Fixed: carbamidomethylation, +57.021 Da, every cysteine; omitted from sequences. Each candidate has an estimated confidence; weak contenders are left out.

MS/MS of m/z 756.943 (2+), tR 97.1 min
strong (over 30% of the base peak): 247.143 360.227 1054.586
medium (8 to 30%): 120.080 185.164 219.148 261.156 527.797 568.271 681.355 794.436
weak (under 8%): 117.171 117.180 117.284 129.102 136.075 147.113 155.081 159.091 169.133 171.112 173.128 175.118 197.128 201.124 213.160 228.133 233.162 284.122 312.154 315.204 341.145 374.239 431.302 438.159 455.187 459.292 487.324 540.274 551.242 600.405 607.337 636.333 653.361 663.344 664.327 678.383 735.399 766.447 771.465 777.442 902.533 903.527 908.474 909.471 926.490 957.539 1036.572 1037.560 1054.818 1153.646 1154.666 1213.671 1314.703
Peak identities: y1 +K = 147.11, y2 +N = 261.16, y3 +I = 374.24, y4 +I = 487.32, y5 +L = 600.41, y7 +GN = 771.47, y9 +GE = 957.54, y10 +P = 1054.59, y10++ = 527.80, y11 +V = 1153.65, b2 +VF = 247.14, b3 +L = 360.23, b4 +V = 459.29, y1-H2O = 129.10, y10-H2O = 1036.57, y10-NH3 = 1037.56, a2 = 219.15, a4 = 431.30, internal-PG = 155.08, internal-VP-CO = 169.13, internal-LV-CO = 185.16, internal-VP = 197.13, internal-LV = 213.16, internal-NL = 228.13, internal-PGE = 284.12, internal-PGEG = 341.15, internal-PGEGN = 455.19, internal-PGEGNL = 568.27, immonium F = 120.08
Proposed peptide: VFLVPGEGNLIINK
Estimated probability: 99%
Calculated mass: 1511.8712 Da; Stretches of unproven order: V1-F2, G6-E7, G8-N9

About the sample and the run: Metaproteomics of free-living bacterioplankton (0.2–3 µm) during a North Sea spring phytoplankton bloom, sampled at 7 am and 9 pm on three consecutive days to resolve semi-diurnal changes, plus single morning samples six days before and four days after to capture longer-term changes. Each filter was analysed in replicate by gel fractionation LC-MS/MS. Sample details: organism: bacterioplankton community (unclassified bacteria); material: seawater, 0.2-3 µm filter fraction (free-living bacteria); setting: coastal North Sea, 1 m depth, spring phytoplankton bloom; time: sampling day 7; time of day: 9 pm (late); fraction: gel slice 19. Protein digestion was performed with trypsin. Spectra were recorded on Q Exactive using HCD fragmentation.